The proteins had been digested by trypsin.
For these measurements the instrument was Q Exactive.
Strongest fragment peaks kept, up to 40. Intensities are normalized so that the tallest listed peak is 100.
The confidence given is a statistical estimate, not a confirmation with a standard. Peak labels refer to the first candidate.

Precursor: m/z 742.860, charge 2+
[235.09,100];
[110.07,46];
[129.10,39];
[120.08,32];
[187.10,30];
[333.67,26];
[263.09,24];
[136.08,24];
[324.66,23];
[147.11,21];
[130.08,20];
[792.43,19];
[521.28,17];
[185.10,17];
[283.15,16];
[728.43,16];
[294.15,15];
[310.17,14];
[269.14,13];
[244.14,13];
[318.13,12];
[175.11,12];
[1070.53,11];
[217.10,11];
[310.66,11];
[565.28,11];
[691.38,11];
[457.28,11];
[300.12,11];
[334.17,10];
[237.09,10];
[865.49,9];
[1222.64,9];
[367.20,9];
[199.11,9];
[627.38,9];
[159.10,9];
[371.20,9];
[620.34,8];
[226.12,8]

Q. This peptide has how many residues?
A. The peptide is 13 residues long.

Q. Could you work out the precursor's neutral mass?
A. In daltons, 1483.705, from (m/z − 1.00728) × 2.

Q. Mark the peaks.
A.
294.15 → y2
521.28 → y4
620.34 → y5
691.38 → y6
792.43 → y7
1222.64 → y11
263.09 → b2
457.28 → y4-64
627.38 → y6-64
728.43 → y7-64
235.09 → a2
300.12 → TTD-18 internal
318.13 → TTD internal

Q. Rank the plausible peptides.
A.
* C(mmts)ITTDLTAVNLM(ox)K	0.99